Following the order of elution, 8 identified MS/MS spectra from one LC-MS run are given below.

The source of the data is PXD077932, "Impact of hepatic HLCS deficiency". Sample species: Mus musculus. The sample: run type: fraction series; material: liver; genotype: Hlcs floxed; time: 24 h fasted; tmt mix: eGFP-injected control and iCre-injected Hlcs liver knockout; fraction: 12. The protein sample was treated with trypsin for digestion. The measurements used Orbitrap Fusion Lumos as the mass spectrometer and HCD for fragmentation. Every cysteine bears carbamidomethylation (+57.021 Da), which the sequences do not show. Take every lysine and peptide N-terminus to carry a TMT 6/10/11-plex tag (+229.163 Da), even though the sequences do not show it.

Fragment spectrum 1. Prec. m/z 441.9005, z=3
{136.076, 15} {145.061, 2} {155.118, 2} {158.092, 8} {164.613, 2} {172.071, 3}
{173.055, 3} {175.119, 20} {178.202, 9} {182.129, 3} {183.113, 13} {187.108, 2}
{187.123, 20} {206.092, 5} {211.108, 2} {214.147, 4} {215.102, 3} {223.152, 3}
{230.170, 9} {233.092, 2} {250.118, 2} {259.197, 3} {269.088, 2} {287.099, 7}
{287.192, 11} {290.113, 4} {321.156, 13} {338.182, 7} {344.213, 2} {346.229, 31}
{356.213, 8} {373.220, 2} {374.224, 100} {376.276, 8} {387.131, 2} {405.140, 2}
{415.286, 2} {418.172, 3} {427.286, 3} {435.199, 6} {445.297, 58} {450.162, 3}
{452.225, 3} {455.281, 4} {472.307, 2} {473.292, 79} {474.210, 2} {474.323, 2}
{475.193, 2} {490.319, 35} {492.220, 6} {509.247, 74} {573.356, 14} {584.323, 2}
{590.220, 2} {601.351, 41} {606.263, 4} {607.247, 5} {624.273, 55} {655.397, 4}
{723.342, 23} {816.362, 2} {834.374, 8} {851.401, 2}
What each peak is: y1 (175.119), y2 (338.182), y3 (452.225), y4 (509.247), y5 (624.273), y6 (723.342), y7 (851.401), b1 (287.192), b2 (374.224), b3 (473.292), b4 (601.351), y1-NH3 (158.092), y2-NH3 (321.156), y3-NH3 (435.199), y4-NH3 (492.220), y5-H2O (606.263), y5-NH3 (607.247), y7-NH3 (834.374), b2-H2O (356.213), b3-H2O (455.281), b4-NH3 (584.323), a1 (259.197), a2 (346.229), a3 (445.297), a4 (573.356), int DG-CO (145.061), int GN (172.071), int DG (173.055), int SV (187.108), int VD (215.102), int DGN (287.099), int DGNY (450.162), Y immonium (136.076), tag ion (230.170)
Proposed peptide: GSVQVDGNYR, 99%
Calculated monoisotopic mass: 1322.6782 Da | Organism: Mus musculus

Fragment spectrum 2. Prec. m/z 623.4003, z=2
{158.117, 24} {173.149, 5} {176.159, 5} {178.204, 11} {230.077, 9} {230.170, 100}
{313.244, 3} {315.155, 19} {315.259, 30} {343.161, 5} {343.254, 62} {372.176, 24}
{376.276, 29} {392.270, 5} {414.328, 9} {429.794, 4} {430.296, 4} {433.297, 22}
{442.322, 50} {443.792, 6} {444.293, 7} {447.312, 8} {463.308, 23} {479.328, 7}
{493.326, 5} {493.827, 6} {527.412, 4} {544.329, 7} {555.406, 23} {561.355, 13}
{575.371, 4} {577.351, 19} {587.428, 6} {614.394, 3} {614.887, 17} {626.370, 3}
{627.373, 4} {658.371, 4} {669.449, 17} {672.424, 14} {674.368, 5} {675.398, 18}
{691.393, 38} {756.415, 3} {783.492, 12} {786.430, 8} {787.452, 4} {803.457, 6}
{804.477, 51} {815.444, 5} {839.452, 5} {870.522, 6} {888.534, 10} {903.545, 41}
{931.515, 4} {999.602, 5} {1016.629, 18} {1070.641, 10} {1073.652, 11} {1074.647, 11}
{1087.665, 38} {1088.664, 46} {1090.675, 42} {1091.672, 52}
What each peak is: y1 (376.276), y2 (463.308), y3 (577.351), y4 (691.393), y5 (804.477), y6 (903.545), b1 (343.254), b2 (442.322), b3 (555.406), b4 (669.449), b5 (783.492), b6 (870.522), y4-NH3 (674.368), y5-NH3 (787.452), a1 (315.259), a2 (414.328), a3 (527.412), parent-H2O^2+ (614.394), parent-NH3^2+ (614.887), tag ion (230.170)
Proposed peptide: LVLNNSK, 99%
Calculated monoisotopic mass: 1244.7858 Da

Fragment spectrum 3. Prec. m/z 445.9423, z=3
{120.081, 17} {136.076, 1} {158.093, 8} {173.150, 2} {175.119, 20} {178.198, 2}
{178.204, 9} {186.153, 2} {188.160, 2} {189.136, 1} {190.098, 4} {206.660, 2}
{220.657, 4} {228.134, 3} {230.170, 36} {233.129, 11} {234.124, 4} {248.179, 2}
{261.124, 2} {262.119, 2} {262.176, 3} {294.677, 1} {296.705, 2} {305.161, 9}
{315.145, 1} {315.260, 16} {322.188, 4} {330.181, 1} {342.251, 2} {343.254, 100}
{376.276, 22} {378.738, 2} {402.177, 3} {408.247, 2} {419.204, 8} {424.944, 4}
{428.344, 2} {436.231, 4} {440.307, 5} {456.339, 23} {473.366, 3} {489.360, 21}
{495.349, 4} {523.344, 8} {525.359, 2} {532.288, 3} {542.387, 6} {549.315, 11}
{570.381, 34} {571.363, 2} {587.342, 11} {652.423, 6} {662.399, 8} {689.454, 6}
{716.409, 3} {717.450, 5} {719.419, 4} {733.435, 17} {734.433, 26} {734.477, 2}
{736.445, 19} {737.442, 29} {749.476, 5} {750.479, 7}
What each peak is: y1 (376.276), y2 (489.360), y3 (652.423), y4 (749.476), b1 (343.254), b2 (440.307), b3 (587.342), b3-CH4SO (523.344), a1 (315.260), Y immonium (136.076), tag ion (230.170)
Proposed peptide: LPM(ox)PYLK, 99%
Calculated monoisotopic mass: 1334.8038 Da

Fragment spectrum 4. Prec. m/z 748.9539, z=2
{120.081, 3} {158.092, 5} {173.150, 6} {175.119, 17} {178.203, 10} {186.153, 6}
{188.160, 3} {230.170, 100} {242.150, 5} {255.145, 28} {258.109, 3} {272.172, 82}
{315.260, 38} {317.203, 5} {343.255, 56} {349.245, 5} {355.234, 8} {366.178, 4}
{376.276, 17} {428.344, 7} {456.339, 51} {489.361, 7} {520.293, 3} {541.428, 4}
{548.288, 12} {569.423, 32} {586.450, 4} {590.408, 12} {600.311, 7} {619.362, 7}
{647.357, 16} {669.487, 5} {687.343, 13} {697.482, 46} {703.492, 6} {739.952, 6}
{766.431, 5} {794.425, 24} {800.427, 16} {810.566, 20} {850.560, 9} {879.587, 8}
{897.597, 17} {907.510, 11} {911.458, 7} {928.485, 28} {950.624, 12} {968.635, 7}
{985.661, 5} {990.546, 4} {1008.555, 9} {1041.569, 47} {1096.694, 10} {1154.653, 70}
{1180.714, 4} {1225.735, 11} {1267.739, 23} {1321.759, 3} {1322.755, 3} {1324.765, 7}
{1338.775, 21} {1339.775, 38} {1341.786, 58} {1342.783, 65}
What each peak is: y1 (175.119), y2 (272.172), y5 (600.311), y6 (687.343), y7 (800.427), y8 (928.485), y9 (1041.569), y10 (1154.653), b1 (343.255), b2 (456.339), b3 (569.423), b4 (697.482), b5 (810.566), b6 (897.597), b7 (968.635), b8 (1096.694), b9 (1225.735), y1-NH3 (158.092), y2-NH3 (255.145), y8-NH3 (911.458), b6-H2O (879.587), b7-H2O (950.624), a1 (315.260), a2 (428.344), a3 (541.428), a4 (669.487), parent-H2O^2+ (739.952), int IQ (242.150), int QE (258.109), int IIQ (355.234), tag ion (230.170)
Proposed peptide: IIIQLSAQEPR, 99%
Calculated monoisotopic mass: 1495.8925 Da | Organism: Mus musculus

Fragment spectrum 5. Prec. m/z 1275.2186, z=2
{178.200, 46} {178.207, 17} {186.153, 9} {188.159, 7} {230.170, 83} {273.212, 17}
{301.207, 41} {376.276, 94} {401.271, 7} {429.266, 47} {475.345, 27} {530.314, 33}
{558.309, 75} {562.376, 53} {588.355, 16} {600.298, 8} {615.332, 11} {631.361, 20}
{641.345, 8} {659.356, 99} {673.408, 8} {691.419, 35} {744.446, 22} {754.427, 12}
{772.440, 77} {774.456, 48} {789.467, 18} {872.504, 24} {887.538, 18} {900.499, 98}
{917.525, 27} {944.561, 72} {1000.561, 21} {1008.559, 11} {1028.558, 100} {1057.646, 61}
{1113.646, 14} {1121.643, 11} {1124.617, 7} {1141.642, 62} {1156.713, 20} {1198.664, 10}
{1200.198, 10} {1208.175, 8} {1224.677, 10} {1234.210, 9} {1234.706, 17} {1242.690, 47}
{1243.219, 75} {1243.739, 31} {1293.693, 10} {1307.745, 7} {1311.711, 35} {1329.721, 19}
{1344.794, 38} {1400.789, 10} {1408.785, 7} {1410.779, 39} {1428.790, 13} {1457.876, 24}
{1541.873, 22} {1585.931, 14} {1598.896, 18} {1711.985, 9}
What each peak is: y1 (376.276), y2 (475.345), y3 (562.376), y4 (691.419), y7 (1008.559), y8 (1121.643), y10 (1307.745), y11 (1408.785), b1 (301.207), b2 (429.266), b3 (558.309), b4 (659.356), b5 (772.440), b6 (900.499), b7 (1028.558), b8 (1141.642), b9 (1242.690), b10 (1329.721), b11 (1428.790), b12 (1541.873), b13 (1598.896), b14 (1711.985), y4-H2O (673.408), y5-CH4SO (774.456), y6-CH4SO (887.538), y7-CH4SO (944.561), y8-CH4SO (1057.646), y9-CH4SO (1156.713), y10-CH4SO (1243.739), y11-CH4SO (1344.794), y12-CH4SO (1457.876), y13-CH4SO (1585.931), b4-H2O (641.345), b5-H2O (754.427), b8-NH3 (1124.617), b9-H2O (1224.677), b10-H2O (1311.711), b11-H2O (1410.779), a1 (273.212), a2 (401.271), a3 (530.314), a4 (631.361), a5 (744.446), a6 (872.504), a7 (1000.561), a8 (1113.646), a11 (1400.789), parent-CH4SO^2+ (1243.219), tag ion (230.170)
Proposed peptide: AQETLQQLTSVLGLM(ox)ESVK, 99%
Calculated monoisotopic mass: 2548.4188 Da | Organism: Mus musculus

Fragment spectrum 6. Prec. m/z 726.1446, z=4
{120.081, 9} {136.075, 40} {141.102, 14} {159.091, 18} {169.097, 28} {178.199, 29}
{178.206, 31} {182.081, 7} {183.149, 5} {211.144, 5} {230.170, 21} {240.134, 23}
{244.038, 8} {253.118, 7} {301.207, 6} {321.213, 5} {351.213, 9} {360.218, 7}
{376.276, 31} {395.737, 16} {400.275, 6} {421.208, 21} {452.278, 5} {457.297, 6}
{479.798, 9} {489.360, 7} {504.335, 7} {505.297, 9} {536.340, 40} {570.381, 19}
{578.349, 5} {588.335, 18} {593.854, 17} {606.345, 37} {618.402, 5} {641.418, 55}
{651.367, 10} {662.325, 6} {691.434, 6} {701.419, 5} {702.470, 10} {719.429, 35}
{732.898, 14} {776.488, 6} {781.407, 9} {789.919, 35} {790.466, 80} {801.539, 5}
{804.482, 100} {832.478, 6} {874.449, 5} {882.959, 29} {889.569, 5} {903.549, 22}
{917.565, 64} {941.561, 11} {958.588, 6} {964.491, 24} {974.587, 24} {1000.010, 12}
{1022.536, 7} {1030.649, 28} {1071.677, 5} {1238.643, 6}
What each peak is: y1 (376.276), y3 (618.402), y6 (958.588), y6^2+ (479.798), y7 (1071.677), y7^2+ (536.340), y8^2+ (593.854), y9^2+ (651.367), y10^2+ (732.898), y11^2+ (789.919), y12^2+ (882.959), y13^2+ (964.491), y14^2+ (1000.010), b3 (505.297), b4 (606.345), b5 (719.429), b6 (790.466), b7 (903.549), b8 (974.587), y6-NH3 (941.561), y11-NH3^2+ (781.407), y12-NH3^2+ (874.449), b4-H2O (588.335), b5-H2O (701.419), a4 (578.349), a5 (691.434), int LP-CO (183.149), int LP (211.144), F immonium (120.081), Y immonium (136.075), W immonium (159.091), tag ion (230.170)
Proposed peptide: GFATLALAYWNYDDLPSRLEK, 99%
Calculated monoisotopic mass: 2900.5478 Da | Organism: Mus musculus

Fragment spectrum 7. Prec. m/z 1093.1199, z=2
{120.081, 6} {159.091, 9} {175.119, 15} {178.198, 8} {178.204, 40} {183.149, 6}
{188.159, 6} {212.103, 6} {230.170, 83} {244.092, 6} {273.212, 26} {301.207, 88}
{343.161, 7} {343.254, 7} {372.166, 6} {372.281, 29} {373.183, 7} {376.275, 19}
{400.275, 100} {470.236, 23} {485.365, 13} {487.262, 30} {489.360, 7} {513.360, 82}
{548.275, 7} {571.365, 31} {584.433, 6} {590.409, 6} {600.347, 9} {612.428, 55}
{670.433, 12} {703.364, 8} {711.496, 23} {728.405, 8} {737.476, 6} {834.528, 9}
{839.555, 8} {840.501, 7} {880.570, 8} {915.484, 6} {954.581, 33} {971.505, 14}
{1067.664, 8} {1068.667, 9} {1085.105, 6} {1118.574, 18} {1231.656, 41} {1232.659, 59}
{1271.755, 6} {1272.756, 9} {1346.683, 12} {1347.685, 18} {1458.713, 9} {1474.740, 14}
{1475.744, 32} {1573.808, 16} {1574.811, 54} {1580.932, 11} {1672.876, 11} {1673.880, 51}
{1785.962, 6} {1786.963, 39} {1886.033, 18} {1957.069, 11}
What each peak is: y1 (175.119), y4 (487.262), y5 (600.347), y6 (728.405), y8 (971.505), y9 (1118.574), y10 (1231.656), y11 (1346.683), y12 (1474.740), y13 (1573.808), y14 (1672.876), y15 (1785.962), b1 (301.207), b2 (400.275), b3 (513.360), b4 (612.428), b5 (711.496), b6 (839.555), b7 (954.581), b8 (1067.664), b10 (1271.755), y3-NH3 (373.183), y4-NH3 (470.236), a1 (273.212), a2 (372.281), a3 (485.365), a4 (584.433), int PN (212.103), int QD (244.092), int VQD (343.161), int GWQ (372.166), F immonium (120.081), W immonium (159.091), tag ion (230.170), b8 isotope (1068.667), y10 isotope (1232.659), y11 isotope (1347.685)
Proposed peptide: AVIVVQDIFGWQLPNTR, 99%
Calculated monoisotopic mass: 2184.2258 Da | Organism: Mus musculus

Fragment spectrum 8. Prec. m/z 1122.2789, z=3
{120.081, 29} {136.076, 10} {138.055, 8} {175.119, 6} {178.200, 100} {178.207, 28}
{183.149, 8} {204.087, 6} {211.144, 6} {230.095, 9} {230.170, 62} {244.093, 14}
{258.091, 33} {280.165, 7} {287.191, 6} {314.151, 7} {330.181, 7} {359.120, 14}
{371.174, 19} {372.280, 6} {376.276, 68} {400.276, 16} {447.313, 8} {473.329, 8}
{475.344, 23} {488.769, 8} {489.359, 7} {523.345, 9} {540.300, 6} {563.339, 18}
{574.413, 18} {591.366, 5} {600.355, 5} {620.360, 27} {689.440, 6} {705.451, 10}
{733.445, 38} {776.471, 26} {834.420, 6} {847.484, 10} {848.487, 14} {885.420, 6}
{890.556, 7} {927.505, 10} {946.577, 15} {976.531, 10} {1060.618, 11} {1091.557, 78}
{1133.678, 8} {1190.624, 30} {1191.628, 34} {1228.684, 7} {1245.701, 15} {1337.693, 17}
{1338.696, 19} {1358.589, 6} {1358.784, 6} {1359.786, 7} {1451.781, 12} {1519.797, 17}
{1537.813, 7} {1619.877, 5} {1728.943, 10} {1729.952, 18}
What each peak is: y1 (376.276), y2 (475.344), y3 (574.413), y4 (689.440), y5 (776.471), y7 (946.577), y8 (1060.618), y10 (1245.701), y11 (1358.784), y14 (1728.943), b1 (287.191), b2 (400.276), b3 (563.339), b4 (620.360), b5 (733.445), b6 (847.484), b7 (976.531), b8 (1091.557), b9 (1190.624), b10 (1337.693), b12 (1537.813), y10-NH3 (1228.684), b12-H2O (1519.797), a2 (372.280), a5 (705.451), int PC-CO (230.095), int NE (244.093), int PC (258.091), int NED (359.120), int PCI (371.174), F immonium (120.081), Y immonium (136.076), tag ion (230.170), b9 isotope (1191.628), b10 isotope (1338.696), y11 isotope (1359.786), y14 isotope (1729.952)
Proposed peptide: GLYGINEDVFLSVPCILGQNGISDVVK, 99%
Calculated monoisotopic mass: 3363.8154 Da | Organism: Mus musculus